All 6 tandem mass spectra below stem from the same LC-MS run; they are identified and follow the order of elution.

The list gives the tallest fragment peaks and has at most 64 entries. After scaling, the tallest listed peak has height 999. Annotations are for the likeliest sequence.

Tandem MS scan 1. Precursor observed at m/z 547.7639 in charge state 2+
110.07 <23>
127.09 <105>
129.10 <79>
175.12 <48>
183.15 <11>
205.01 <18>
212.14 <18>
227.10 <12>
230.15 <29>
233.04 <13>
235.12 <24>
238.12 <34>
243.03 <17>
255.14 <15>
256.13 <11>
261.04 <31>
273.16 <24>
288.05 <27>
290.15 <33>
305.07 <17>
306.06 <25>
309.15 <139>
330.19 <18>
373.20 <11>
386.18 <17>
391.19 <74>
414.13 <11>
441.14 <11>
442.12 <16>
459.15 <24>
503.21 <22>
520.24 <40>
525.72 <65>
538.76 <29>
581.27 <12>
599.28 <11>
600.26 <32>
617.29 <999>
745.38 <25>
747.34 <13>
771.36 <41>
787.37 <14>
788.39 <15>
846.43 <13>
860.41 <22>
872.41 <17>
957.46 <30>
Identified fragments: {"175.12": "y1+", "290.15": "y2+", "860.41": "y7+", "957.46": "y8+", "235.12": "b2+", "330.19": "b3-H2O+", "787.37": "b7-H2O+", "538.76": "prec-H2O++", "110.07": "Imm-H"}
Top candidate: HPLQDVDDR
P(correct): 0.90
Molecular formula: C45H71N15O17
Mass error: -1.8 ppm
Backbone bonds with an ion: 4 of 8
Residues whose order the peaks leave open: L3-D7

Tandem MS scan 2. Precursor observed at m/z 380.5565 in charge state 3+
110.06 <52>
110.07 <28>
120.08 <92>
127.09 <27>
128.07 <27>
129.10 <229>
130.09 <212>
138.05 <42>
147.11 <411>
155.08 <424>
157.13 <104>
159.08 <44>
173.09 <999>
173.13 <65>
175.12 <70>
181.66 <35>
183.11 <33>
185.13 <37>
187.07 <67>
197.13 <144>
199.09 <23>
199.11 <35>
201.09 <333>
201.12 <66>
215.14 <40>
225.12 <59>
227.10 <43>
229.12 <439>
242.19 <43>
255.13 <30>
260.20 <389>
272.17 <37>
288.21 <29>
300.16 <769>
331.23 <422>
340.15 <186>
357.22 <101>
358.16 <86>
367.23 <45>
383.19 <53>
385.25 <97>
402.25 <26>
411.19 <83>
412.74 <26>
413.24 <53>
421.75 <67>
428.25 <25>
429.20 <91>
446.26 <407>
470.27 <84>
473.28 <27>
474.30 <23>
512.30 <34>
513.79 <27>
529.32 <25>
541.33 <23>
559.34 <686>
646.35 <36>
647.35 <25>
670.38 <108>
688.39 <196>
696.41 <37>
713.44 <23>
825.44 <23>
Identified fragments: {"175.12": "y1+", "529.32": "y4+", "713.44": "y6+", "357.22": "y6++", "421.75": "y7++", "470.27": "y8++", "513.79": "y9++", "201.12": "b2+", "512.30": "y4-NH3+", "696.41": "y6-NH3+", "412.74": "y7-H2O++", "183.11": "b2-H2O+", "173.13": "a2+"}
Top candidate: LSPEAITRPR
P(correct): 0.90
Molecular formula: C49H86N16O15
Mass error: +1.6 ppm
Backbone bonds with an ion: 6 of 9
Residues whose order the peaks leave open: A5-I6, T7-P9
Probable second peptide in the scan: AELDALK, 2+, precursor 380.22. Ions: y1+ 147.11, b2+ 201.09, y2+ 260.20, y3+ 331.23, b4+ 429.20, y4+ 446.26, y5+ 559.34, y6+ 688.39

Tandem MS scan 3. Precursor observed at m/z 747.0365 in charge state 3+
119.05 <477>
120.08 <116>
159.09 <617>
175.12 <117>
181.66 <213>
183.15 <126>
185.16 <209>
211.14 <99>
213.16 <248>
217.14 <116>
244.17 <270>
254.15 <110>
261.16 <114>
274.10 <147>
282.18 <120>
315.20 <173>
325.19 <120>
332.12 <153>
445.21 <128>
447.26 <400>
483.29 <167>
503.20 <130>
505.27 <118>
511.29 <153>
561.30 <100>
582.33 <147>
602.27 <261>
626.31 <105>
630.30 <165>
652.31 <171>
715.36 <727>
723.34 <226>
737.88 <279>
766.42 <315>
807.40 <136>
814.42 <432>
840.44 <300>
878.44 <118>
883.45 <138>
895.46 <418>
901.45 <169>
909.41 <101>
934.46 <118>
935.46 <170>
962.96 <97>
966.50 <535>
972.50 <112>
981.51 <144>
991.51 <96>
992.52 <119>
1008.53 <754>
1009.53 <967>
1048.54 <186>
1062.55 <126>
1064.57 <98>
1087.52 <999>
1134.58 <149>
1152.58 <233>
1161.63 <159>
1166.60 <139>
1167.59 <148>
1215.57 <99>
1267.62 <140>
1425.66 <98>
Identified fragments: {"244.17": "y2+", "315.20": "y3+", "766.42": "y7+", "895.46": "y8+", "966.50": "y9+", "1152.58": "y10+", "1267.62": "y11+", "1425.66": "y13+", "503.20": "b4+", "602.27": "b5+", "715.36": "b6+", "814.42": "b7+", "901.45": "b8+", "972.50": "b9+", "1087.52": "b10+", "962.96": "b17++", "878.44": "y8-NH3+", "1134.58": "y10-H2O+", "883.45": "b8-H2O+", "274.10": "int(SAD)", "159.09": "Imm-W"}
Top candidate: ARC(+57.02)DVLVSADWAESNLHAPK
P(correct): 0.99
Molecular formula: C96H151N29O31S
Mass error: +1.1 ppm
Backbone bonds with an ion: 12 of 19
Residues whose order the peaks leave open: A1-D4, S14-H17, P19-K20
Probable second peptide in the scan: LVLGTPAPLPC(+57.02)TPR, 2+, precursor 746.42. Ions: y1+ 175.12, b2+ 213.16, y5+ 630.30, y7+ 840.44, y9+ 1008.53, y11+ 1166.60

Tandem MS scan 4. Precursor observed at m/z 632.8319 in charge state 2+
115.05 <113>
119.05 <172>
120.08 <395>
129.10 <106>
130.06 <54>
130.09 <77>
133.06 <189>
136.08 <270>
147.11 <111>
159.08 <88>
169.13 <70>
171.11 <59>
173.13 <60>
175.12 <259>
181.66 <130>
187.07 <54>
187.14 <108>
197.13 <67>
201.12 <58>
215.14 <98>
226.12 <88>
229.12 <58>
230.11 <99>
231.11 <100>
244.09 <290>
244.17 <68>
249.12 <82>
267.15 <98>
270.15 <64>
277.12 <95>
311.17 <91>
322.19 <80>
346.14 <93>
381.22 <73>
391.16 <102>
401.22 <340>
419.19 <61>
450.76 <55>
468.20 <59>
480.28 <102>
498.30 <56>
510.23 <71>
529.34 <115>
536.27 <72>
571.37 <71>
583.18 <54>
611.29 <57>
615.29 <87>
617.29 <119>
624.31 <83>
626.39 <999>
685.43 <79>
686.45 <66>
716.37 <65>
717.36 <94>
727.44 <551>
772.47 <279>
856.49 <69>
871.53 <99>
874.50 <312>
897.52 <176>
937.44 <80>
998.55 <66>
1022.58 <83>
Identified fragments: {"147.11": "y1+", "529.34": "y5+", "626.39": "y6+", "727.44": "y7+", "874.50": "y8+", "115.05": "b2+", "244.09": "b3+", "391.16": "b4+", "129.10": "y1-H2O+", "130.09": "y1-NH3+", "856.49": "y8-H2O+", "480.28": "int(PPSVV)", "120.08": "Imm-F"}
Top candidate: GGEFFTPPSVVK
P(correct): 0.99
Molecular formula: C60H89N13O17
Mass error: -0.5 ppm
Backbone bonds with an ion: 7 of 11
Residues whose order the peaks leave open: P8-V11

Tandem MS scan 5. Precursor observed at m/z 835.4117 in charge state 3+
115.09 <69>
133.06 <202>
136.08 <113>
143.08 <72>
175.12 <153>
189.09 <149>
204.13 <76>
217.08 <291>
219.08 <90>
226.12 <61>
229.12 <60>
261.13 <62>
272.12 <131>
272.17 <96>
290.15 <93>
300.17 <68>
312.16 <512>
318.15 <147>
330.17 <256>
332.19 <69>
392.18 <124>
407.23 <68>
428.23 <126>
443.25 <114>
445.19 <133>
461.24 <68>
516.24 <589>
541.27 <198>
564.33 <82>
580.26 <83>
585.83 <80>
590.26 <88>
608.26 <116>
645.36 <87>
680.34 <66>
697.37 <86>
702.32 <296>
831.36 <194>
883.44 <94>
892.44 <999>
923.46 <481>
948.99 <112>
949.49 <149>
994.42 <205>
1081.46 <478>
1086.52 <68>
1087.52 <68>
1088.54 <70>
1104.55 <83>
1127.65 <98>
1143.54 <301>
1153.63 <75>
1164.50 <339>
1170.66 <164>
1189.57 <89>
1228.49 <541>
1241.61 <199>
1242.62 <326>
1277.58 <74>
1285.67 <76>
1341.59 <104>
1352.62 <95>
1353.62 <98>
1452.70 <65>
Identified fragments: {"204.13": "y2+", "332.19": "y3+", "461.24": "y4+", "645.36": "y6+", "1104.55": "y11+", "1241.61": "y12+", "892.44": "y18++", "948.99": "y19++", "217.08": "b2+", "330.17": "b3+", "445.19": "b4+", "608.26": "b5+", "428.23": "y8-H2O++", "1087.52": "y11-NH3+", "883.44": "y18-H2O++", "312.16": "b3-H2O+", "189.09": "a2+", "580.26": "a5+", "392.18": "int(LDY)", "136.08": "Imm-Y", "949.49": "y19++ iso1"}
Top candidate: SELDYIPGTTSVHSSGLDALEQGK
P(correct): 0.90
Molecular formula: C107H170N28O41
Mass error: +2.2 ppm
Backbone bonds with an ion: 11 of 23
Residues whose order the peaks leave open: S1-E2, P7-V12, S14-D18, A19-L20, G23-K24
Probable second peptide in the scan: DTLIM(+15.99)SYEWPEDR, 2+, precursor 835.87. Ions: y1+ 175.12, y2+ 290.15, b4+ 443.25, y4+ 516.24, y5+ 702.32, y6+ 831.36, y7+ 994.42, y8+ 1081.46, y9+ 1228.49

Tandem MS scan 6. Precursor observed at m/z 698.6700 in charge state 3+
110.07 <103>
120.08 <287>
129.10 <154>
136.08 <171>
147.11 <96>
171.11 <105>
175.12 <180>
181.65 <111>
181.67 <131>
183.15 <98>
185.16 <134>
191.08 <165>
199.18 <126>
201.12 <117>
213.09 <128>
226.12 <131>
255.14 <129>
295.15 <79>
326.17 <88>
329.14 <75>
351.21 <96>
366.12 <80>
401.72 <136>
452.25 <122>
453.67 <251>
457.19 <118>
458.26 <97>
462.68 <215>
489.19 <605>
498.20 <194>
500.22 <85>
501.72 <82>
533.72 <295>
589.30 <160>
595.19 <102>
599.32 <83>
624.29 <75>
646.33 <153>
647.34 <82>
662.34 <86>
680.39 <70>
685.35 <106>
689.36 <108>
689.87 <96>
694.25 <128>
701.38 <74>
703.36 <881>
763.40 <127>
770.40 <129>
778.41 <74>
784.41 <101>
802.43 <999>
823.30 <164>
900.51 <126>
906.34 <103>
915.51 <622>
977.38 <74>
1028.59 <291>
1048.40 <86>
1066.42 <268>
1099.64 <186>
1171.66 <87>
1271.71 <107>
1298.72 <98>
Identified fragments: {"147.11": "y1+", "351.21": "y3+", "452.25": "y4+", "589.30": "y5+", "646.33": "y6+", "703.36": "y7+", "802.43": "y8+", "401.72": "y8++", "915.51": "y9+", "458.26": "y9++", "1028.59": "y10+", "1099.64": "y11+", "1271.71": "y13+", "366.12": "b3+", "595.19": "b5+", "694.25": "b6+", "823.30": "b7+", "1066.42": "b10+", "129.10": "y1-H2O+", "685.35": "y7-H2O+", "784.41": "y8-H2O+", "906.34": "b8-H2O+", "977.38": "b9-H2O+", "1048.40": "b10-H2O+", "191.08": "a2+", "110.07": "Imm-H", "120.08": "Imm-F"}
Top candidate: M(+15.99)AM(+15.99)NDVETAALIVGGHTFGK
P(correct): 0.99
Molecular formula: C89H144N24O30S2
Mass error: -1.9 ppm
Backbone bonds with an ion: 14 of 19
Residues whose order the peaks leave open: M1-M3, N4-D5, T8-A9, F18-G19

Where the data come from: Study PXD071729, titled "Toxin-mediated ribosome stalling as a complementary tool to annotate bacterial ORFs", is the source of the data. In terms of species, the sample is from Mycobacterium tuberculosis H37Rv. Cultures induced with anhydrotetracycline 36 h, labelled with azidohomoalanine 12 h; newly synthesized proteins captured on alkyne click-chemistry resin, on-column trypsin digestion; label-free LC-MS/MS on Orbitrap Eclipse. Peptides were produced with trypsin as the protease. Instrument: Orbitrap Eclipse.